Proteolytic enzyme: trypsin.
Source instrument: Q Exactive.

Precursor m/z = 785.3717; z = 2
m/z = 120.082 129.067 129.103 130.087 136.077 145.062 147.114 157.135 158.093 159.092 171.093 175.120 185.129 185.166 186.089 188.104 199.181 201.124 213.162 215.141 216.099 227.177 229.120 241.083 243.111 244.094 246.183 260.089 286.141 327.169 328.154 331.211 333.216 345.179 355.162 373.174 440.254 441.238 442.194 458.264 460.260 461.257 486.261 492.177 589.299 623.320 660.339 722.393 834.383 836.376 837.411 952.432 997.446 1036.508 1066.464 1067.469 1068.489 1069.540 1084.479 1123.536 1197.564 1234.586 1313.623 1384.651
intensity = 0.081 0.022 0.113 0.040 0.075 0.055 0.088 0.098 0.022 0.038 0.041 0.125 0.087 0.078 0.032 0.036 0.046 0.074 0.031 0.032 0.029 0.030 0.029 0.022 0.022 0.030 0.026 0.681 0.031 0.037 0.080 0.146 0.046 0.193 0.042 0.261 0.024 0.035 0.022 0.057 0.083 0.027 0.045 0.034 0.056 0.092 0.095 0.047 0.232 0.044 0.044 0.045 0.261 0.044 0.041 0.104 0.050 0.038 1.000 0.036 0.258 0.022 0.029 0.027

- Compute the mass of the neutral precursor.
  1568.729 Da, which is the difference m/z − 1.00728 multiplied by 2.

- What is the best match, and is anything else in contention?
  * SGDLISYC(+71.04)AEEGVR	90%

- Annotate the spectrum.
  - 136.077: imm(Y)
- 145.062: b2
- 158.093: y1-NH3
- 175.120: y1
- 199.181: LI-CO internal
- 201.124: IS internal
- 227.177: LI internal
- 229.120: DL internal
- 260.089: b3
- 286.141: GDL internal
- 331.211: y3
- 345.179: a4
- 355.162: b4-H2O
- 373.174: b4
- 458.264: a5
- 486.261: b5
- 589.299: y5
- 660.339: y6
- 834.383: y7
- 997.446: y8
- 1066.464: y9-H2O
- 1084.479: y9
- 1197.564: y10